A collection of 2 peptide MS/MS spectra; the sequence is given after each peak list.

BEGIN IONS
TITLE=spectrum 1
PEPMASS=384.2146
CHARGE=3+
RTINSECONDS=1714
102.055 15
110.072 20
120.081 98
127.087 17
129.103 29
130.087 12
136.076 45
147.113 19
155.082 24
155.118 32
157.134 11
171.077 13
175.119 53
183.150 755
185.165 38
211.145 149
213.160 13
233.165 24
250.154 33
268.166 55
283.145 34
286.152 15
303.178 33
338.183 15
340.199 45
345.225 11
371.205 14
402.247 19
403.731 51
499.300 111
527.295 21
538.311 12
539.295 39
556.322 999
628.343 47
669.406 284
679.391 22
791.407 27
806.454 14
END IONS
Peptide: VLFYTGVSHK
Confidence in the match: 90%
Could also be: n/a
Molecular formula: C55H83N13O14
Calculated monoisotopic mass: 1149.6182 Da
Precursor mass error: +3.2 ppm
Cleavages seen: 6 of 9
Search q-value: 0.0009
Peaks accounted for:
* 110.072 = Imm-H
* 120.081 = Imm-F
* 129.103 = y1-H2O
* 130.087 = y1-NH3
* 136.076 = Imm-Y
* 147.113 = y1
* 185.165 = a2
* 213.160 = b2
* 371.205 = y3
* 527.295 = y5
* 628.343 = y6
* 791.407 = y7

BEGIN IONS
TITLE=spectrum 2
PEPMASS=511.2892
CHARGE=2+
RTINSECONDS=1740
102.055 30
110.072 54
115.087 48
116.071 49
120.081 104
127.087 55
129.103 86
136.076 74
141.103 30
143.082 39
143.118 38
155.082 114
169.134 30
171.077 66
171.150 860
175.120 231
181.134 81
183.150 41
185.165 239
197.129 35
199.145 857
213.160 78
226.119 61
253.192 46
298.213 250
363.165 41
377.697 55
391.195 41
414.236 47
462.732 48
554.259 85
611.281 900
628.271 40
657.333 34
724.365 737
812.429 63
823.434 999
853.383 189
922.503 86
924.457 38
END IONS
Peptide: VVVLGYTDR
Confidence in the match: 99%
Could also be: n/a
Molecular formula: C46H76N12O14
Calculated monoisotopic mass: 1020.5604 Da
Precursor mass error: +3.4 ppm
Cleavages seen: 7 of 8
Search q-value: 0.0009
Peaks accounted for:
* 136.076 = Imm-Y
* 171.150 = a2
* 175.120 = y1
* 181.134 = b2-H2O
* 185.165 = VL-CO internal
* 199.145 = b2
* 213.160 = VL internal
* 298.213 = b3
* 391.195 = y3
* 554.259 = y4
* 611.281 = y5
* 724.365 = y6
* 823.434 = y7
* 922.503 = y8

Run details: The enzyme used for digestion was trypsin. Fragmentation: HCD; instrument: Orbitrap Exploris 480.